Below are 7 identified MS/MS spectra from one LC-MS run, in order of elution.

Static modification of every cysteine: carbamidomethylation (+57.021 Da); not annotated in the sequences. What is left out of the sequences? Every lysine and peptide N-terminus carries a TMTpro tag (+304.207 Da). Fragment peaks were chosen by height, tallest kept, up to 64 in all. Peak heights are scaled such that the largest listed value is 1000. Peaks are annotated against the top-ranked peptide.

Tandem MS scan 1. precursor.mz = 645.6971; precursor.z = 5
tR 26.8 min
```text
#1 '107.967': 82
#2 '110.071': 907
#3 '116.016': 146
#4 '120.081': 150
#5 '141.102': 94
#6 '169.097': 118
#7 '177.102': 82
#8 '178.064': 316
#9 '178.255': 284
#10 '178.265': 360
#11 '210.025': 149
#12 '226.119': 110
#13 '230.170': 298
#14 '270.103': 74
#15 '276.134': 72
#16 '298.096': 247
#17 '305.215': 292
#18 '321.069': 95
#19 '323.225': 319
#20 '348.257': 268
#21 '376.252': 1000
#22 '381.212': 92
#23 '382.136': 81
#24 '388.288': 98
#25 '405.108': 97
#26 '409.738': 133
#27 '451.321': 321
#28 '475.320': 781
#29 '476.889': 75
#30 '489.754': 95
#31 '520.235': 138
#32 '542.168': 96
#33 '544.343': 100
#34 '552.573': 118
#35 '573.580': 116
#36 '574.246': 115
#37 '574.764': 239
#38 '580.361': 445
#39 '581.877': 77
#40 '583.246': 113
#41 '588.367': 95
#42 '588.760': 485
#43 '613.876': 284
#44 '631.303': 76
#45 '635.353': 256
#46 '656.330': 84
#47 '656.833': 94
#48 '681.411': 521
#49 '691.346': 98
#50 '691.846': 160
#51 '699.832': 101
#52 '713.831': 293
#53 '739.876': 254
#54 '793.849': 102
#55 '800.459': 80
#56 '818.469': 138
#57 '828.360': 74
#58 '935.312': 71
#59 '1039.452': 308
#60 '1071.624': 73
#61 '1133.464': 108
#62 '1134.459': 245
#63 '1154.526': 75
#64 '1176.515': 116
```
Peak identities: 451.321 is y1 +K; 580.361 is y2 +E; 681.411 is y3 +T; 818.469 is y4 +H; 409.738 is y4^2+; 489.754 is y5^2+ +C; 691.346 is y9^2+; 739.876 is y10^2+ +P; 376.252 is b1 +A; 475.320 is b2 +V; 635.353 is b3 +C; 1039.452 is b6 +CED; 1176.515 is b7 +H; 588.760 is b7^2+; 713.831 is b9^2+ +IH; 793.849 is b10^2+ +C; 800.459 is y4-H2O; 348.257 is a1; 141.102 is int. PA-CO; 169.097 is int. PA; 226.119 is int. PAG; 270.103 is int. HC-CO; 276.134 is int. FQ; 298.096 is int. HC; 321.069 is int. CC; 382.136 is int. EDH; 405.108 is int. CED; 542.168 is int. CEDH; 110.071 is Imm-H; 120.081 is Imm-F; 305.215 is whole tag; 691.846 is y9^2+ M+1
Ranking:
* AVCCEDHIHCCPAGFQCHTEK	0.99
Share of listed intensity explained: 64%; Taxon: Mus musculus; Order not shown by the fragments: C4-D6, I8-H9, A13-Q16

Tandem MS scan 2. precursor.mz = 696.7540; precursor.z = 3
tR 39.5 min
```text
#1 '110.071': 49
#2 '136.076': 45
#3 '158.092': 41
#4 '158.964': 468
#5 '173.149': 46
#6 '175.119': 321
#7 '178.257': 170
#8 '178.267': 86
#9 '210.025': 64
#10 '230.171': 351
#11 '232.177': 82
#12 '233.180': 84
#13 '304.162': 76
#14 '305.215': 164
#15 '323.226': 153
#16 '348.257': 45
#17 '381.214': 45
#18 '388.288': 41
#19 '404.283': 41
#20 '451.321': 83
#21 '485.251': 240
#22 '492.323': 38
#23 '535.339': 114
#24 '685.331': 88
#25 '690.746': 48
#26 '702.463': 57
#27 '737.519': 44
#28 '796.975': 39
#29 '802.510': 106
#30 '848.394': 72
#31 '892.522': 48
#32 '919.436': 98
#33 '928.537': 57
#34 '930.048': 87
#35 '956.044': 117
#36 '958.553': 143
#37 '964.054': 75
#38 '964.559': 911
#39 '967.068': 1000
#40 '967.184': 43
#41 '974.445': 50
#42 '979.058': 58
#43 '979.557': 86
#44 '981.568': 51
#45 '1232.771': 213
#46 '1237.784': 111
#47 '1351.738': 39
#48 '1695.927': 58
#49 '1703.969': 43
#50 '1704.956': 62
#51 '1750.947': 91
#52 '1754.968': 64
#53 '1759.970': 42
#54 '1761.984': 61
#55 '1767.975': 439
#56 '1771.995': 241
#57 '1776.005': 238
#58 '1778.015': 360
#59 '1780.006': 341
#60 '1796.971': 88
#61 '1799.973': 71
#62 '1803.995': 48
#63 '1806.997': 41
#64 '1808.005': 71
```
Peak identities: 175.119 is y1 +R; 485.251 is y3 +FY; 685.331 is y5 +AE; 848.394 is y6 +Y; 919.436 is y7 +A; 1351.738 is y8 +K; 737.519 is b1 +K; 702.463 is b4^2+ +KAY; 802.510 is b6^2+ +AE; 158.092 is y1-NH3; 690.746 is p-H2O^3+; 136.076 is Imm-Y; 305.215 is whole tag
Ranking:
* KKAYAEFYR	0.90
Share of listed intensity explained: 15%; Taxon: Mus musculus; Order not shown by the fragments: A5-E6, F7-Y8

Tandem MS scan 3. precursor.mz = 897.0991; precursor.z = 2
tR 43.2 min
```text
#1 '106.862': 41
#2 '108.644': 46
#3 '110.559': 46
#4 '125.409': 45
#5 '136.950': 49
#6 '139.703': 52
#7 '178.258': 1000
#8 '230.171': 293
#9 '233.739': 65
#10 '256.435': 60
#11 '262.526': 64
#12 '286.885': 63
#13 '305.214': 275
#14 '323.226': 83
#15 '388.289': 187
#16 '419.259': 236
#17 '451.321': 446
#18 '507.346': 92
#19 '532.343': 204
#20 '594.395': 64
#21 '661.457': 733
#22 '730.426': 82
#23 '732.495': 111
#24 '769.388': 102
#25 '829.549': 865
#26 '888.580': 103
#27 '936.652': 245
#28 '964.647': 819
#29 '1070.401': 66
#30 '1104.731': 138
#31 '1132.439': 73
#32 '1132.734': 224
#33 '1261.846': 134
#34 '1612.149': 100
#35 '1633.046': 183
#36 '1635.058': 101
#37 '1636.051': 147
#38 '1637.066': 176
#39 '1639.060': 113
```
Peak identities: 451.321 is y1 +K; 661.457 is y3 +PI; 732.495 is y4 +A; 829.549 is y5 +P; 1261.846 is y6 +K; 419.259 is b1 +N; 532.343 is b2 +L; 964.647 is b3 +K; 1132.734 is b5 +PA; 936.652 is a3; 888.580 is p-NH3^2+; 305.214 is whole tag
Ranking:
* NLKPAPIK	0.99
Share of listed intensity explained: 55%; Taxon: Mus musculus; Order not shown by the fragments: P6-I7

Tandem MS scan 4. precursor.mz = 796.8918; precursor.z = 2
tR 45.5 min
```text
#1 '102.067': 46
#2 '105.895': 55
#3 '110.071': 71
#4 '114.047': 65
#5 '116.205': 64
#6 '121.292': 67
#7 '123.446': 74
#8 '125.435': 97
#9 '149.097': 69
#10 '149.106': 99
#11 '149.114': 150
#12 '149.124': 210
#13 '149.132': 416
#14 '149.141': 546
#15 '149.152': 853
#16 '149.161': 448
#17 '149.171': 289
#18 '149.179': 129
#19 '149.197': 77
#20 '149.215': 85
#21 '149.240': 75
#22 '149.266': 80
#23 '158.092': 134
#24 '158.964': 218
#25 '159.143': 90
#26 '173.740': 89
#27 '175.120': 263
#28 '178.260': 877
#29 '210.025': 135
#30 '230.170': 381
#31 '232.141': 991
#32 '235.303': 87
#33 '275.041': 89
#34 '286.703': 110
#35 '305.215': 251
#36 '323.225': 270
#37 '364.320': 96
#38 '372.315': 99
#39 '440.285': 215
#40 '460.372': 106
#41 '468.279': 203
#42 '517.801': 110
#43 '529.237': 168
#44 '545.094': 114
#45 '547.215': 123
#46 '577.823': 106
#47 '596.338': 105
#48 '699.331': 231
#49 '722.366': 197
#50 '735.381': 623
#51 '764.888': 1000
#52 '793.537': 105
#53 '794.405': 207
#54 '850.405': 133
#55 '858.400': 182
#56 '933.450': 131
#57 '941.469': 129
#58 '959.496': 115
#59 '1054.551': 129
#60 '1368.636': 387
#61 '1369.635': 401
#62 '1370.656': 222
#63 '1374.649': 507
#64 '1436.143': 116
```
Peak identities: 175.120 is y1 +R; 232.141 is y2 +G; 735.381 is y6; 850.405 is y7 +D; 468.279 is b1 +Y; 596.338 is b2 +Q; 858.400 is b4 +M(ox)D; 158.092 is y1-NH3; 933.450 is y8-CH4SO; 794.405 is b4-CH4SO; 941.469 is b5-CH4SO; 1054.551 is b6-CH4SO; 440.285 is a1; 764.888 is p-CH4SO^2+; 305.215 is whole tag
Ranking:
* YQM(ox)DFLQDGR	0.99
Share of listed intensity explained: 33%; Taxon: Mus musculus; Order not shown by the fragments: F5-D8

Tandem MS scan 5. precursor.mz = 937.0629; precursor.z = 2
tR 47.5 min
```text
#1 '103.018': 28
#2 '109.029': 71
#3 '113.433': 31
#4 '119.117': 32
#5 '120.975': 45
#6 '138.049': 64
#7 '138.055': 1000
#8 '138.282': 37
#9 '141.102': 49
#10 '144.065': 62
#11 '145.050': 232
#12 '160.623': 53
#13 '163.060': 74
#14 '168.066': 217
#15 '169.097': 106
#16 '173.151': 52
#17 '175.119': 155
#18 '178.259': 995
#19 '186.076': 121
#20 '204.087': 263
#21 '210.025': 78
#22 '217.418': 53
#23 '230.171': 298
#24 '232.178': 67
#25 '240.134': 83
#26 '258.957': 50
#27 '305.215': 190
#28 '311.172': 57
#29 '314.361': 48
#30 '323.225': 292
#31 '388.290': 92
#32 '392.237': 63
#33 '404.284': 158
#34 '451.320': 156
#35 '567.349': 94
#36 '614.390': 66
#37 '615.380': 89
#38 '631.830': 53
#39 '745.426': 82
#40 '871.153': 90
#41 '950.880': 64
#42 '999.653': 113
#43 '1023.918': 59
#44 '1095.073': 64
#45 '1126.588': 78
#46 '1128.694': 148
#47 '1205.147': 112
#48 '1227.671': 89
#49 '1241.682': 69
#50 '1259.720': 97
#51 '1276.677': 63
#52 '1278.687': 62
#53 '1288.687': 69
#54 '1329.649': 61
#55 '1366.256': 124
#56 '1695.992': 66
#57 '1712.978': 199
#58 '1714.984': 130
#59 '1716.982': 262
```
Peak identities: 451.320 is y1 +K; 614.390 is y2 +Y; 745.426 is y3 +M; 404.284 is b1 +V; 567.349 is b2 +Y; 999.653 is b3 +K; 1128.694 is b4 +E; 1259.720 is b5 +M; 305.215 is whole tag
Ranking:
* VYKEMYK	0.90
Share of listed intensity explained: 14%; Taxon: Mus musculus; Order not shown by the fragments: none

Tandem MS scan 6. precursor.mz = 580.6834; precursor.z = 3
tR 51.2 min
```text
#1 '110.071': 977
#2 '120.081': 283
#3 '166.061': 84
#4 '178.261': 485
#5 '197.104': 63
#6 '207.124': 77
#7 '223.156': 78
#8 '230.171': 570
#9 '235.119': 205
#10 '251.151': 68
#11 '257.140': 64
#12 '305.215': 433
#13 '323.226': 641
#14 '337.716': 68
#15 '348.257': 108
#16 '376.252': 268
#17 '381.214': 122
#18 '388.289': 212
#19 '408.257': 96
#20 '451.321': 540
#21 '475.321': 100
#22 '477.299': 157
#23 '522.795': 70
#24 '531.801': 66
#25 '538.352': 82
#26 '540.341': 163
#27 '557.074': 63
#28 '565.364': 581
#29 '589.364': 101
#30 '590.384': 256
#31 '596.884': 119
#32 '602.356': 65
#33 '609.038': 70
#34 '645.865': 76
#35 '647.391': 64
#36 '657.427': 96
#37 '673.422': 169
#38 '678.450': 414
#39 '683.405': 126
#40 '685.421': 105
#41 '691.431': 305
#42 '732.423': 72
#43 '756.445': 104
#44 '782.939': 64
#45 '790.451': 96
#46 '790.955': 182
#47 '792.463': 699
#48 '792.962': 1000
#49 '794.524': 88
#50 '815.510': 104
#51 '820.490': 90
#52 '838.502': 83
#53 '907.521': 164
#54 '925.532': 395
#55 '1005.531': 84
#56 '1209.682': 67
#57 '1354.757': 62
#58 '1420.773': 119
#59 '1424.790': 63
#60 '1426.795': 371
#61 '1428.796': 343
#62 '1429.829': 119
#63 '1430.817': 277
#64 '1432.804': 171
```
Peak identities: 451.321 is y1 +K; 565.364 is y2 +N; 678.450 is y3 +L; 815.510 is y4 +H; 408.257 is y4^2+; 376.252 is b1 +A; 477.299 is b2 +T; 590.384 is b3 +L; 691.431 is b4 +T; 838.502 is b5 +F; 925.532 is b6 +S; 531.801 is b7^2+ +H; 673.422 is b4-H2O; 820.490 is b5-H2O; 907.521 is b6-H2O; 522.795 is b7-H2O^2+; 348.257 is a1; 110.071 is Imm-H; 120.081 is Imm-F; 305.215 is whole tag
Ranking:
* ATLTFSHLNK	0.99
Share of listed intensity explained: 41%; Taxon: Mus musculus; Order not shown by the fragments: none

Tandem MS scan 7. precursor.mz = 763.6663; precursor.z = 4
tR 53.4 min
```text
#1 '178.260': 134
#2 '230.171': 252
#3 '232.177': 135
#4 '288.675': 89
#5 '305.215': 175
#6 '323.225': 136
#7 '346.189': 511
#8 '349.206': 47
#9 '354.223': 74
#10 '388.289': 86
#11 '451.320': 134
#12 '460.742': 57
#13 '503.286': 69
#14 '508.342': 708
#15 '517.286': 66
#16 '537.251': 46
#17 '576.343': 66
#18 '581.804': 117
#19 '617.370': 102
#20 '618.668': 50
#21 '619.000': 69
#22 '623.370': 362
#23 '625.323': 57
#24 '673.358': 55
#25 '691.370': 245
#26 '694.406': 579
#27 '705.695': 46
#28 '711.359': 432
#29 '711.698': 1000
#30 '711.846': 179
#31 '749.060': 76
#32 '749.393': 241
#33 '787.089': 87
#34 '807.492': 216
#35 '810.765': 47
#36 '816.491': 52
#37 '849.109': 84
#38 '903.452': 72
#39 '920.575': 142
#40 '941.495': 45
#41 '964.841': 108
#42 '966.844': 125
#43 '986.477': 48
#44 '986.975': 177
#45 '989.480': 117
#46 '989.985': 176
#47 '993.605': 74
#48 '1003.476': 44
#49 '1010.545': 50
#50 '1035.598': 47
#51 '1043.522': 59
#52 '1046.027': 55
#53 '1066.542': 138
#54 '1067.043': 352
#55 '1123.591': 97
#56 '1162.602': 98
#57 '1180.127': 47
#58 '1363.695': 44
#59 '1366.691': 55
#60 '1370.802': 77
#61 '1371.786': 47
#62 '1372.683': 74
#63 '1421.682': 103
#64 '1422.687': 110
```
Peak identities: 451.320 is y1 +K; 508.342 is y2 +G; 623.370 is y3 +D; 694.406 is y4 +A; 807.492 is y5 +I; 920.575 is y6 +I; 1035.598 is y7 +D; 576.343 is b2 +RD; 288.675 is b2^2+; 691.370 is b3 +D; 346.189 is b3^2+; 460.742 is b5^2+ +QT; 517.286 is b6^2+ +L; 1162.602 is b7 +E; 581.804 is b7^2+; 625.323 is b8^2+ +S; 1421.682 is b10 +GD; 618.668 is b11^3+ +K; 1066.542 is b13^2+ +YD; 749.060 is b14^3+ +I; 673.358 is b3-H2O; 903.452 is b5-NH3; 305.215 is whole tag; 619.000 is b11^3+ M+1; 1422.687 is b10 M+1
Ranking:
* RDDQTLESGDKYDIIADGK	0.99
Share of listed intensity explained: 46%; Taxon: Mus musculus; Order not shown by the fragments: R1-D2, Q4-T5, G9-D10

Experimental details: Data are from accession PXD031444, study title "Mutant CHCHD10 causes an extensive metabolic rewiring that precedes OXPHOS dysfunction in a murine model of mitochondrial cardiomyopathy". Sample from Mus musculus. The sample: material: heart. Protease for the digest: trypsin. Mass spectrometer Orbitrap Fusion Lumos, fragmentation HCD.